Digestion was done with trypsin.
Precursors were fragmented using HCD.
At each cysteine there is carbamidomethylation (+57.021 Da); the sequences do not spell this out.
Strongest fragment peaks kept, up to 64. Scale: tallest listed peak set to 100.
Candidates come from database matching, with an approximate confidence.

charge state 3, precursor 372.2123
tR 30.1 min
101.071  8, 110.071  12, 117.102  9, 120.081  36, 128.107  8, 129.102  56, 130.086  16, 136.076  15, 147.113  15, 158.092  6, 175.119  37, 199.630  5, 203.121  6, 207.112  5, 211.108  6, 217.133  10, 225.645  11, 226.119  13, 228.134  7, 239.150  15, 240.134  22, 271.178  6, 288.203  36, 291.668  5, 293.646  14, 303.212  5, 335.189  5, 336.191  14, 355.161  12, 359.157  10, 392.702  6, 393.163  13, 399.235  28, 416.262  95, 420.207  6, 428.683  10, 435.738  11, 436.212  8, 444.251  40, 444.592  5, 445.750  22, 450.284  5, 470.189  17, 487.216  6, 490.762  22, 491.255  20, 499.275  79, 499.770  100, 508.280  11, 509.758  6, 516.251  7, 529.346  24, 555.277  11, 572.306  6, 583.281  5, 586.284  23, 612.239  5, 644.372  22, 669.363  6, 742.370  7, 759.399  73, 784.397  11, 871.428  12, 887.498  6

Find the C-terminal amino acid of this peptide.
It is arginine (R).

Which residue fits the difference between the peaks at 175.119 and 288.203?
Observed 113.084, residue mass 113.084, matched to leucine or isoleucine (L/I).

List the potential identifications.
- VQKDDIQIR (confidence 99%)

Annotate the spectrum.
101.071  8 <imm Q>, 110.071  12 <n/a>, 117.102  9 <n/a>, 120.081  36 <n/a>, 128.107  8 <n/a>, 129.102  56 <n/a>, 130.086  16 <n/a>, 136.076  15 <n/a>, 147.113  15 <n/a>, 158.092  6 <y1-NH3>, 175.119  37 <y1>, 199.630  5 <n/a>, 203.121  6 <n/a>, 207.112  5 <n/a>, 211.108  6 <b2-NH3>, 217.133  10 <n/a>, 225.645  11 <n/a>, 226.119  13 <n/a>, 228.134  7 <b2>, 239.150  15 <n/a>, 240.134  22 <n/a>, 271.178  6 <y2-NH3>, 288.203  36 <y2>, 291.668  5 <n/a>, 293.646  14 <b5^2>, 303.212  5 <n/a>, 335.189  5 <n/a>, 336.191  14 <n/a>, 355.161  12 <n/a>, 359.157  10 <internal KDD>, 392.702  6 <n/a>, 393.163  13 <n/a>, 399.235  28 <y3-NH3>, 416.262  95 <y3>, 420.207  6 <n/a>, 428.683  10 <n/a>, 435.738  11 <y7-NH3^2>, 436.212  8 <n/a>, 444.251  40 <y7^2>, 444.592  5 <n/a>, 445.750  22 <n/a>, 450.284  5 <n/a>, 470.189  17 <n/a>, 487.216  6 <internal QKDD>, 490.762  22 <n/a>, 491.255  20 <n/a>, 499.275  79 <y8-H2O^2>, 499.770  100 <y8-NH3^2>, 508.280  11 <y8^2>, 509.758  6 <n/a>, 516.251  7 <n/a>, 529.346  24 <y4>, 555.277  11 <n/a>, 572.306  6 <n/a>, 583.281  5 <n/a>, 586.284  23 <b5>, 612.239  5 <n/a>, 644.372  22 <y5>, 669.363  6 <n/a>, 742.370  7 <y6-NH3>, 759.399  73 <y6>, 784.397  11 <n/a>, 871.428  12 <n/a>, 887.498  6 <y7>